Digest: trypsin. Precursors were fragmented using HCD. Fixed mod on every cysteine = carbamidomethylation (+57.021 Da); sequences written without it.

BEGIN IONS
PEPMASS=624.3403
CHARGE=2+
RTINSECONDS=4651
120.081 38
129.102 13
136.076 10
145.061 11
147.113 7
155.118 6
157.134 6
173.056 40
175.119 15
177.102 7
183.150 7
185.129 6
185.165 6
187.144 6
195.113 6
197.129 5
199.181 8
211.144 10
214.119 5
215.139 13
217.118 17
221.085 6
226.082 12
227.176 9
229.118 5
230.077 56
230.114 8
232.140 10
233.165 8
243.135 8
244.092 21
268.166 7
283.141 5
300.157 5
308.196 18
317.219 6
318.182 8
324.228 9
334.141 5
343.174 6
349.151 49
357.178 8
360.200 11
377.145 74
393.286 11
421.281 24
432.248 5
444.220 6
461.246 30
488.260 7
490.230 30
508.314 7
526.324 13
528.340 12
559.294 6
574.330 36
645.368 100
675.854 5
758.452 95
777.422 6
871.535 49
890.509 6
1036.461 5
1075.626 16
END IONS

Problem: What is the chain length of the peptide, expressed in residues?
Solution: Its length is 11 residues.

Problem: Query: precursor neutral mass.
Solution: By the relation M = (m/z − 1.00728) × 2, M is 1246.666 Da.

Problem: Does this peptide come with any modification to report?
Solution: The answer is yes: carbamylation on the N-terminus.

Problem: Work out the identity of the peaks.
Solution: 175.12 = y1 +R, 232.14 = y2 +G, 360.20 = y3 +Q, 461.25 = y4 +T, 574.33 = y5 +L, 645.37 = y6 +A, 758.45 = y7 +L, 871.54 = y8 +L, 1075.63 = y10 +GF, 173.06 = b1 +(carb)-E, 230.08 = b2 +G, 377.15 = b3 +F, 490.23 = b4 +L, 343.17 = y3-NH3, 444.22 = y4-NH3, 145.06 = a1, 349.15 = a3, 157.13 = int(LA-CO), 185.13 = int(LA), 187.14 = int(LT-CO), 197.13 = int(LT-H2O), 199.18 = int(LL-CO), 215.14 = int(LT), 227.18 = int(LL), 230.11 = int(TQ), 318.18 = int(GFL), 120.08 = immonium F

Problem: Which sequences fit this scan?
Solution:
* (carb)-EGFLLALTQGR [99%]

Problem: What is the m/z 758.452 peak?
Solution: The m/z 758.452 peak is y7, meaning the last 7 residues (LALTQGR), charge 1+.

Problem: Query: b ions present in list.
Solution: b1, b2, b3 and b4.

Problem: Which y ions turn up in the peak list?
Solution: y1, y2, y3, y4, y5, y6, y7, y8 and y10.

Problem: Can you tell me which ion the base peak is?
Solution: At m/z 645.368 the ion is y6, which denotes the last 6 residues (ALTQGR), charge 1+.